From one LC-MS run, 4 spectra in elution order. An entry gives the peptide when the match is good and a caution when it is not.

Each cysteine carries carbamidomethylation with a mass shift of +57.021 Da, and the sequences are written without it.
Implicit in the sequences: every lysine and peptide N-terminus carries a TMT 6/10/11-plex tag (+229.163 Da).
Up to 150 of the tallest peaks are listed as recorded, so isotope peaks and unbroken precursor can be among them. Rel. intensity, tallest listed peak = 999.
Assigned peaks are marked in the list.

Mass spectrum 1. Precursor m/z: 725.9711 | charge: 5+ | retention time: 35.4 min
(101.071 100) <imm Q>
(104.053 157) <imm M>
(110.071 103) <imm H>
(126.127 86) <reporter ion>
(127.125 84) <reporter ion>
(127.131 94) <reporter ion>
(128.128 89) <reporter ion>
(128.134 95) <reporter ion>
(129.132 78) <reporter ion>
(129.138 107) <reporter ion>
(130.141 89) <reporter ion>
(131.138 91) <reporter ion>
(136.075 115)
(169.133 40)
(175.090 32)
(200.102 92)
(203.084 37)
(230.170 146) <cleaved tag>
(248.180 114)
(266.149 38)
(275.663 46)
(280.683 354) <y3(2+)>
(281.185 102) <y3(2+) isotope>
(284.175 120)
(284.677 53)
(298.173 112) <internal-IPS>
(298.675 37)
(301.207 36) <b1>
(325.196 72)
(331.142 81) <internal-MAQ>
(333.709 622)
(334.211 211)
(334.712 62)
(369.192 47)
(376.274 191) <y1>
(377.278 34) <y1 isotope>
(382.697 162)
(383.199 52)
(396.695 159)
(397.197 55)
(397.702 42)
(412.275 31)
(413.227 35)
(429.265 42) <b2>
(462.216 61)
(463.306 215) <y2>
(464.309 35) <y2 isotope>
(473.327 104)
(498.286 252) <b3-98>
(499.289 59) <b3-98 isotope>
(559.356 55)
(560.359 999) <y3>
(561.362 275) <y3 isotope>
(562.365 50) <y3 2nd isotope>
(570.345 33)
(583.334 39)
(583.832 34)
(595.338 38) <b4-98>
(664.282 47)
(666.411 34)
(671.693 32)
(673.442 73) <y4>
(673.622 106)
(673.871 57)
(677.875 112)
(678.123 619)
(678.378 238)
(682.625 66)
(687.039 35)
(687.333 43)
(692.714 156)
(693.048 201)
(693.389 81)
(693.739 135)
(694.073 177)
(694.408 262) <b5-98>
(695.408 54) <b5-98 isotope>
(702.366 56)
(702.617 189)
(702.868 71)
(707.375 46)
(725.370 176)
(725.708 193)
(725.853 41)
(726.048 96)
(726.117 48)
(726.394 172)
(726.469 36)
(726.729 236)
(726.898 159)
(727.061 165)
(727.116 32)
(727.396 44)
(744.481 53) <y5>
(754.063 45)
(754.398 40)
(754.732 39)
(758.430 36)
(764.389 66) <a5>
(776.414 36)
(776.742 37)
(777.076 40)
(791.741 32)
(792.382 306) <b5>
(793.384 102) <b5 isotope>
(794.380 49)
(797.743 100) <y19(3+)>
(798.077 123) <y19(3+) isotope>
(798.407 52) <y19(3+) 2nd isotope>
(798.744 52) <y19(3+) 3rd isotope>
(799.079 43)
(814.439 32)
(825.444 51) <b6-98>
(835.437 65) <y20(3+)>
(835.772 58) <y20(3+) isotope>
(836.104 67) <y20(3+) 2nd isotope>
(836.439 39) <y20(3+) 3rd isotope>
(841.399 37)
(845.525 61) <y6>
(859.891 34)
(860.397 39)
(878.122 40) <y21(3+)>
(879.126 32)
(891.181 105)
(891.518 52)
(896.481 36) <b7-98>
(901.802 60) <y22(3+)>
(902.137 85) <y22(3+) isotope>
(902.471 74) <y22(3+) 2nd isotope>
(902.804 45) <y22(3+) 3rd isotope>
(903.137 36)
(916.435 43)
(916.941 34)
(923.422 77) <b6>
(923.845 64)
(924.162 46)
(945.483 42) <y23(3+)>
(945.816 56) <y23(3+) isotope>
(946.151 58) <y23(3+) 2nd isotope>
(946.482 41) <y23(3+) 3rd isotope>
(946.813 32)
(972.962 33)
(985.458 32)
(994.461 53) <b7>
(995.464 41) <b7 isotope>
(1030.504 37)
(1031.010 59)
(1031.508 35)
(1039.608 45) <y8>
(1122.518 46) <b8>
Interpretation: AQS(ph)PVMAQIM(ox)GERPQMQQHIGHTAIPSK [50%]; AQS(ph)PVMAQIMGERPQM(ox)QQHIGHTAIPSK [50%]
The doubt is over which residue is modified.

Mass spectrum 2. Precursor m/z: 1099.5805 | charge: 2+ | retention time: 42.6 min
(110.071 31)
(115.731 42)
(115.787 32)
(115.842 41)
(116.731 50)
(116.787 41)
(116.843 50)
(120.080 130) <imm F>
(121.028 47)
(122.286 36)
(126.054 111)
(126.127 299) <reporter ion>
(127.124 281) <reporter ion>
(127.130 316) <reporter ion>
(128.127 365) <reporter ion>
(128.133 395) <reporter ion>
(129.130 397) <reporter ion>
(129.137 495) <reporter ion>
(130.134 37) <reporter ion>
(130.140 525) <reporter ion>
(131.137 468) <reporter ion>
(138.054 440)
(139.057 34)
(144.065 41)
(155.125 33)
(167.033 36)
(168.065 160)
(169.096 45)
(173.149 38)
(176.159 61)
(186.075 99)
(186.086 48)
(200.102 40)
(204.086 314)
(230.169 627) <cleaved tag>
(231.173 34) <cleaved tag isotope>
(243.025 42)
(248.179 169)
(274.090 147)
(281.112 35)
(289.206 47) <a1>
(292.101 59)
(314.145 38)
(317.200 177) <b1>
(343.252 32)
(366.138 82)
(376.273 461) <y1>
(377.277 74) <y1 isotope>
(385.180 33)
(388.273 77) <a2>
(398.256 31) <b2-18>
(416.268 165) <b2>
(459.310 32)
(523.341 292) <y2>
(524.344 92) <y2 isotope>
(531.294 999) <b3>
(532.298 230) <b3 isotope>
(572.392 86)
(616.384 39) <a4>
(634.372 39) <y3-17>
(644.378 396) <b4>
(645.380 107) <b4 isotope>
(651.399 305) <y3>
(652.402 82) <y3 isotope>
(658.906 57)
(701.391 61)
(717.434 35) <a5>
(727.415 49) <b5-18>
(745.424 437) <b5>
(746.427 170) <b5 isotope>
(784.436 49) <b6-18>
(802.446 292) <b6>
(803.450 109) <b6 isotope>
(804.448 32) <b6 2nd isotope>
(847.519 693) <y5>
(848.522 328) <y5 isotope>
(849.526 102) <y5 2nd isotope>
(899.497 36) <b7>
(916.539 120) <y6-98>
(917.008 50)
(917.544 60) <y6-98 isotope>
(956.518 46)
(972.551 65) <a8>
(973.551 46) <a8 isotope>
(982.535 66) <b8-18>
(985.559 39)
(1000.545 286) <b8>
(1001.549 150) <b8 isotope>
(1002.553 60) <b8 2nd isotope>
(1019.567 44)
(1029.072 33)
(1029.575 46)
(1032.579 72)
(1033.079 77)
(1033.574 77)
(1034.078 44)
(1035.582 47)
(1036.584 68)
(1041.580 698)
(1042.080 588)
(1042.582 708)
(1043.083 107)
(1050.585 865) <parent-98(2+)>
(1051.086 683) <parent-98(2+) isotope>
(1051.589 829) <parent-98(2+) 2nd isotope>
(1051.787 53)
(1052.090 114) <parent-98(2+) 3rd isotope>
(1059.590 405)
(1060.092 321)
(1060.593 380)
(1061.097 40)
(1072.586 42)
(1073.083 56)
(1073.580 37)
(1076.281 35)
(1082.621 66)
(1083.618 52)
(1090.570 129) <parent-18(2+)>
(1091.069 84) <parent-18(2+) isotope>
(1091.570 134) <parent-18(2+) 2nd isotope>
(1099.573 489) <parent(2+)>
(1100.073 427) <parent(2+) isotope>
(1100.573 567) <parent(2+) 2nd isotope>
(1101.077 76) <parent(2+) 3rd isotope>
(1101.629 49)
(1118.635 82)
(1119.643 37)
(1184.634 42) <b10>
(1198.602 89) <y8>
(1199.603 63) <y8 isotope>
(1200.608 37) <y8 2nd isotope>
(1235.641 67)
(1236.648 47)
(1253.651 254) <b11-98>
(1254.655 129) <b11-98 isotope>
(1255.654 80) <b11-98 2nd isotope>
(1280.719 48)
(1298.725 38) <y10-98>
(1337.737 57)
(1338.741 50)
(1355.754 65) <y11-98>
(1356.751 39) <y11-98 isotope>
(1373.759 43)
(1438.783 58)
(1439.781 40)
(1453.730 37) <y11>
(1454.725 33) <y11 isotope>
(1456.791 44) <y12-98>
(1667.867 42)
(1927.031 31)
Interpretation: SVDITGPTPSS(ph)PVQFK [99%]
Chemical formula: C90[13C]8H159N20[15N]2O32P
Monoisotopic mass: 2197.1437 Da
Mass error: +1.2 ppm
Order taken from the database: P9-S10, P12-V13

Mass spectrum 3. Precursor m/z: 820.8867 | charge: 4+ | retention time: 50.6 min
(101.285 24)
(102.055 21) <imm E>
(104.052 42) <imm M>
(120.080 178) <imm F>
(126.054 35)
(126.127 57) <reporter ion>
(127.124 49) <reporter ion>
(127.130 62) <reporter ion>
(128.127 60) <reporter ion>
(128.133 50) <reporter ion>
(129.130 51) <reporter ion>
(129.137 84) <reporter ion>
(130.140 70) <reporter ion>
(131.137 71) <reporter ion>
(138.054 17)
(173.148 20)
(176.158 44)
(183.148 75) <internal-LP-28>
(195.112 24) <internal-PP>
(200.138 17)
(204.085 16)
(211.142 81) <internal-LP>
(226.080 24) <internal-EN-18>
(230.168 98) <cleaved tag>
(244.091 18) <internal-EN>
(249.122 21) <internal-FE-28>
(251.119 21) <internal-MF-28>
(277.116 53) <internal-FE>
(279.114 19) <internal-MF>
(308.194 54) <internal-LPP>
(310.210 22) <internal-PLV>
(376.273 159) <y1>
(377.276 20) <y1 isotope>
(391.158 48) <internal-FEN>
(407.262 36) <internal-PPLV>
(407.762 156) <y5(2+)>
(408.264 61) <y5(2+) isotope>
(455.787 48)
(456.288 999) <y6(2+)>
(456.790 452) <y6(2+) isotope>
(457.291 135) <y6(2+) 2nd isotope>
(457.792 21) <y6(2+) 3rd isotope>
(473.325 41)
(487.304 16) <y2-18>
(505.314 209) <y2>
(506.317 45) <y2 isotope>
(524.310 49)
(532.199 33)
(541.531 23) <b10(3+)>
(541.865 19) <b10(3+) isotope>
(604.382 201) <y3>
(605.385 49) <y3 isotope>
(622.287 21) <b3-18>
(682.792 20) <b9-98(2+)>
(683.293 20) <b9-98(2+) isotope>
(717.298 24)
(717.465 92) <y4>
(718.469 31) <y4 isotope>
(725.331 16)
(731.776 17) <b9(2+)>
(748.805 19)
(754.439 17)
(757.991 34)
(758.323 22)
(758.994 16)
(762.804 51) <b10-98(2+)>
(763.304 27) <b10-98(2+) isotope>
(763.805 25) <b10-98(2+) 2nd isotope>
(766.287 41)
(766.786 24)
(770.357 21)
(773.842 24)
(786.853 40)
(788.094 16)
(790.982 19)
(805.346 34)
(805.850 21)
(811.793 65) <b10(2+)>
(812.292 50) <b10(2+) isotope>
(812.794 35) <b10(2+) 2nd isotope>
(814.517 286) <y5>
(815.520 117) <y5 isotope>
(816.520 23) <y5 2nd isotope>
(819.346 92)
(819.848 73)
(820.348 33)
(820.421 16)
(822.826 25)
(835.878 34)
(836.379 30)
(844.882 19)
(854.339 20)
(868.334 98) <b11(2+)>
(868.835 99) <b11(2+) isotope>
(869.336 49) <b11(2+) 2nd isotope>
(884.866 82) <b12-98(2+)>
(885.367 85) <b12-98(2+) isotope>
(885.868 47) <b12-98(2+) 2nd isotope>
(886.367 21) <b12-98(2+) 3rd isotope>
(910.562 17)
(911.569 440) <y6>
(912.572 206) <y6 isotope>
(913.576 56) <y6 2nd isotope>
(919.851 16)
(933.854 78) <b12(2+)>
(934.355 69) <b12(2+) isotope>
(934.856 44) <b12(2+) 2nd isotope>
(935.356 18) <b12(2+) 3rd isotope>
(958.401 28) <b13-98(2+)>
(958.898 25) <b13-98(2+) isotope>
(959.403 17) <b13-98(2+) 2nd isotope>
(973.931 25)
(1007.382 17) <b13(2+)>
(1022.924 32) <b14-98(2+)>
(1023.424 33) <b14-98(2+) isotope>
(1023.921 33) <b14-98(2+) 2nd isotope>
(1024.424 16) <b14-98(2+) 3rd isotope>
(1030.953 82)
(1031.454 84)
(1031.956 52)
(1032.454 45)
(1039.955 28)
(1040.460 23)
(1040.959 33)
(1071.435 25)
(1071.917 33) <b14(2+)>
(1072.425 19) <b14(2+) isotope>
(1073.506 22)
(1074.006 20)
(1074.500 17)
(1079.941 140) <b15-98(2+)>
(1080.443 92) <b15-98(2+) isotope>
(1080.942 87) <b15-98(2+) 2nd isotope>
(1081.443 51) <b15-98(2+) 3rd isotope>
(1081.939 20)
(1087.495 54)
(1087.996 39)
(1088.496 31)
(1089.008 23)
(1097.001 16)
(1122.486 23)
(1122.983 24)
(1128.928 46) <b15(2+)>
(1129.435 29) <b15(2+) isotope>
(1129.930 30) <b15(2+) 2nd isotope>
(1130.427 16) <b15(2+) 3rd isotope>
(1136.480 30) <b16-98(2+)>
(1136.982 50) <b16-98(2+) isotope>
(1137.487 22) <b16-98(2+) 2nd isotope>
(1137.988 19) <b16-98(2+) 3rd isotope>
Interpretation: SRS(ph)PS(ph)HEEYCIMFENLPPLVEK [50%]; S(ph)RS(ph)PSHEEYCIMFENLPPLVEK [35%]; S(ph)RSPS(ph)HEEYCIMFENLPPLVEK [10%]
The doubt is over which residue is modified.

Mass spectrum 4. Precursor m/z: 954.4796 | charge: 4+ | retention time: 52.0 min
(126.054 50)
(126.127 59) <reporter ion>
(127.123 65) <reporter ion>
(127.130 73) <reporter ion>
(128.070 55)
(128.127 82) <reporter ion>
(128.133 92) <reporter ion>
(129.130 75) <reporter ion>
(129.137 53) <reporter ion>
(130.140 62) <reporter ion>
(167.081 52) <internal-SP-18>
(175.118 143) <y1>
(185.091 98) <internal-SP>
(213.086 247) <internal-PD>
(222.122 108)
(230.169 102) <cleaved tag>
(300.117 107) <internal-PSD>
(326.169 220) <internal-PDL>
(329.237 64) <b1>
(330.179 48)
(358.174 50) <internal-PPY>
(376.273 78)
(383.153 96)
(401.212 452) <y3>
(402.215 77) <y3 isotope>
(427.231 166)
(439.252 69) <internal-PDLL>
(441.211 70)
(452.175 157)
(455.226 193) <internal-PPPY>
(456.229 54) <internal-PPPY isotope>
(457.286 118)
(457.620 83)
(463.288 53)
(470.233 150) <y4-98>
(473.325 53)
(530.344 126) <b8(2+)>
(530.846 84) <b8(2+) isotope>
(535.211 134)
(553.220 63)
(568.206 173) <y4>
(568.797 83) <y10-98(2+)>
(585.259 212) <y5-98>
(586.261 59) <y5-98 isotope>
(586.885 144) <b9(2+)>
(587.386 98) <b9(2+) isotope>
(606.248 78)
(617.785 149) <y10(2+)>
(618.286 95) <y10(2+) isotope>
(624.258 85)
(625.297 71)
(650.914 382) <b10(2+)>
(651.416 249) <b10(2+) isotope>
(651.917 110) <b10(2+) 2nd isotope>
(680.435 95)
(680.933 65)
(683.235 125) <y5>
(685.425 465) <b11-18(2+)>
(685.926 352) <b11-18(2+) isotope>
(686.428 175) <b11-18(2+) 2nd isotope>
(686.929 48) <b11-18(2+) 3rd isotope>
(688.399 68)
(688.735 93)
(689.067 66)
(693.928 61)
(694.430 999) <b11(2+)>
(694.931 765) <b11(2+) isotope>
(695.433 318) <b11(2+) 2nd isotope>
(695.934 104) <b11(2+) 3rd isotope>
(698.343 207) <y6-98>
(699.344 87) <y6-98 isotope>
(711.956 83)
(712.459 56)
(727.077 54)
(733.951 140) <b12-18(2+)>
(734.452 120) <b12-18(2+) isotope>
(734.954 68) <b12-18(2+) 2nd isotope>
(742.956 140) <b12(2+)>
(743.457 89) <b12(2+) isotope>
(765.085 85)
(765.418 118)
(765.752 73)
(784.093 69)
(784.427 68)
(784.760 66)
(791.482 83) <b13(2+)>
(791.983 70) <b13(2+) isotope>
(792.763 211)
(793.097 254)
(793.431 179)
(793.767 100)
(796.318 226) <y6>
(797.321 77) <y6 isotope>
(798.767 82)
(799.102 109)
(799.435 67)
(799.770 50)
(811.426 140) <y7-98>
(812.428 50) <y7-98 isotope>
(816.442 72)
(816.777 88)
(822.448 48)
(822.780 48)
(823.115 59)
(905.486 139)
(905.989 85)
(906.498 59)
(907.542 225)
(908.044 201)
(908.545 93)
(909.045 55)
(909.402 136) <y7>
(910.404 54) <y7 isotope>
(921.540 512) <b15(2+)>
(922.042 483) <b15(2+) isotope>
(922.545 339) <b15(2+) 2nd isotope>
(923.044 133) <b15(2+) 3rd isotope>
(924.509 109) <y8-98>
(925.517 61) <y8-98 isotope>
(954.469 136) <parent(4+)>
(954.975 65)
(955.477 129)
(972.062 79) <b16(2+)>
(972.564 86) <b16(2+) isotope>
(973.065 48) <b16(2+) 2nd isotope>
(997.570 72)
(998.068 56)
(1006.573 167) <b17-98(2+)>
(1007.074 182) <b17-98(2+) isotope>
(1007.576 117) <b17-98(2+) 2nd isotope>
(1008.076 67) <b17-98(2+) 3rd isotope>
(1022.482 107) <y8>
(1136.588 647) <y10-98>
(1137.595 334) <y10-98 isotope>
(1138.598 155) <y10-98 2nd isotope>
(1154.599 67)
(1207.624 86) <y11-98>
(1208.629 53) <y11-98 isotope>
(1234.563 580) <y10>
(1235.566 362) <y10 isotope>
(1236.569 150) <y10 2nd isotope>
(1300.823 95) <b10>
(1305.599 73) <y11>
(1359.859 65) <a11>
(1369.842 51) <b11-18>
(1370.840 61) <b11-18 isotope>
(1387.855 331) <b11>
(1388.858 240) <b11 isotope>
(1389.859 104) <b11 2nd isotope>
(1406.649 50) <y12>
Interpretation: VGPRPPLILQSPPPYTS(ph)PSDTAPDLLLDS(ph)PER [85%]; VGPRPPLILQSPPPYTSPS(ph)DTAPDLLLDS(ph)PER [10%]
The doubt is over which residue is modified.
Chemical formula: C162[13C]4H267N40[15N]O57P2
Monoisotopic mass: 3813.8834 Da
Mass error: +1.5 ppm
Order taken from the database: G2-I8, P14-Y15, S17-D20, P23-D24, P30-E31

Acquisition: Source organism: Danio rerio. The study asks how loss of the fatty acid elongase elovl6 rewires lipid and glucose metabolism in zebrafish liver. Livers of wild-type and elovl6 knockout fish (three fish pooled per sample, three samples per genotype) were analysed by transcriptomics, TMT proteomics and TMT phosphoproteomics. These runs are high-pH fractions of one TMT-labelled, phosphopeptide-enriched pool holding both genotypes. Recorded for this sample: material: liver; extract: IMAC phosphopeptide enrichment; tmt mix: wild type and elovl6 knockout livers. Proteolytic enzyme: trypsin. Setup: Q Exactive Plus, HCD.